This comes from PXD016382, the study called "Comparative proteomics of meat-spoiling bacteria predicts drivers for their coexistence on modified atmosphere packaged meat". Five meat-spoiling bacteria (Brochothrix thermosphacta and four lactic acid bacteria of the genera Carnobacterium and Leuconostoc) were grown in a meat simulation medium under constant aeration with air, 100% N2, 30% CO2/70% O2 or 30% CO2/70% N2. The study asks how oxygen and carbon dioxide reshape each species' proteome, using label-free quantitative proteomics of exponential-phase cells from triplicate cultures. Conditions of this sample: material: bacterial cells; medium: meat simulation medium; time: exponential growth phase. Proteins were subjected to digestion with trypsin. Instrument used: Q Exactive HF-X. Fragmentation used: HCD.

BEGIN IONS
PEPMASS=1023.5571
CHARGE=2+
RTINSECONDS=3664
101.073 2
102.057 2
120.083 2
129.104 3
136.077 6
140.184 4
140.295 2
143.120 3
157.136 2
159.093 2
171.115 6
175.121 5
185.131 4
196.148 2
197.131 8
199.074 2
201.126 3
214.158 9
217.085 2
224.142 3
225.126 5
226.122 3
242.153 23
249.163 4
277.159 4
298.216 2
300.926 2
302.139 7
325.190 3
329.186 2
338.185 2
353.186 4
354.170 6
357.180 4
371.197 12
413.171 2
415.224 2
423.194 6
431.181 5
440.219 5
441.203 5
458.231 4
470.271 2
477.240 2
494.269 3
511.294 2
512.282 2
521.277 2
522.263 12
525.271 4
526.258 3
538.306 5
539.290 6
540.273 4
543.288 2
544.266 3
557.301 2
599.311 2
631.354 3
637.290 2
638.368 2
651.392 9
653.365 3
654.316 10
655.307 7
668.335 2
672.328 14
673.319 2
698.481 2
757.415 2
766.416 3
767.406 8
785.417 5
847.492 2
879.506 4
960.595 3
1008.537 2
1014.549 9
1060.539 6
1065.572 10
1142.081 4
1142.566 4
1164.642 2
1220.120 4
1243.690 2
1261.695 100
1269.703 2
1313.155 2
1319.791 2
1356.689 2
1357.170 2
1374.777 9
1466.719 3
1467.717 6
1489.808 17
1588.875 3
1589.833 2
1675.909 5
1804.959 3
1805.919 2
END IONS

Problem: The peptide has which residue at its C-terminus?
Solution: Arginine, written R.

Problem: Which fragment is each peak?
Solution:
1261.695 → y11
242.153 → b2
1489.808 → y13
672.328 → b6
371.197 → b3
654.316 → b6-H2O
1065.572 → y9
1014.549 → precursor-H2O++
1374.777 → y12
214.158 → a2
651.392 → y5
767.406 → b7-H2O
197.131 → internal PV
655.307 → b6-NH3
302.139 → internal SVD
539.290 → b5-H2O
354.170 → b3-NH3
136.077 → immonium Y
538.306 → y4
225.126 → b2-NH3
441.203 → b4-NH3
175.121 → y1
440.219 → b4-H2O
785.417 → b7
431.181 → internal ESVD
1675.909 → y15
540.273 → b5-NH3
249.163 → internal LY-CO
458.231 → b4
879.506 → y7
277.159 → internal LY
353.186 → b3-H2O
766.416 → y6
1588.875 → y14
1804.959 → y16
201.126 → internal IS
631.354 → y11++
224.142 → b2-H2O
101.073 → a1
1164.642 → y10
102.057 → immonium E
757.415 → a7
199.074 → internal ES-H2O
338.185 → y2
521.277 → y4-NH3
557.301 → b5
217.085 → internal ES
1243.690 → y11-H2O
415.224 → internal SVDI

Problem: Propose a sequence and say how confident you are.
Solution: QLESVDIPVGELDISLYR
ID confidence: 0.99

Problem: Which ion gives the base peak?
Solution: The signal at m/z 1261.695 corresponds to y11, namely the last 11 residues (PVGELDISLYR), charge 1+.

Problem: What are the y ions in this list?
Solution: y1, y2, y4, y5, y6, y7, y9, y10, y11, y12, y13, y14, y15 and y16.

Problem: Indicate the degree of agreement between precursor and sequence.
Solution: Calculation gives m/z 1023.5413, hence an error of +15.4 ppm.

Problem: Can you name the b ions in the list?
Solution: b2, b3, b4, b5, b6 and b7.